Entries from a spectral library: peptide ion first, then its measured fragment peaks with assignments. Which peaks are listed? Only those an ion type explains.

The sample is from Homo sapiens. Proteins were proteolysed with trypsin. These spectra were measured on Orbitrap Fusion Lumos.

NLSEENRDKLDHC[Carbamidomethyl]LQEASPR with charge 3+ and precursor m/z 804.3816
m=175.118 h=37 (y1) | m=200.139 h=100 (a2) | m=228.134 h=19 (b2) | m=255.145 h=19 (y2-NH3) | m=272.172 h=14 (y2) | m=297.158 h=16 (b3-H2O) | m=430.239 h=34 (y4) | m=540.258 h=11 (y9-H2O++)
m=549.263 h=43 (y9++) | m=559.280 h=30 (y5) | m=670.320 h=14 (y6-NH3) | m=687.337 h=61 (y6) | m=726.347 h=17 (b12++) | m=726.848 h=24 (b12++ isotope) | m=727.363 h=14 (y12++) | m=727.863 h=14 (y12++ isotope)
m=798.370 h=27 (prec-H2O+++) | m=800.423 h=79 (y7) | m=806.366 h=16 (b13++) | m=919.957 h=13 (y15++) | m=958.414 h=26 (b8) | m=960.451 h=78 (y8) | m=1048.983 h=19 (y17++) | m=1084.001 h=20 (y18-NH3++)
m=1086.525 h=19 (b9) | m=1092.502 h=60 (y18++) | m=1097.511 h=44 (y9) | m=1297.598 h=24 (b11-NH3) | m=1314.630 h=47 (b11)
Probability correct: 99%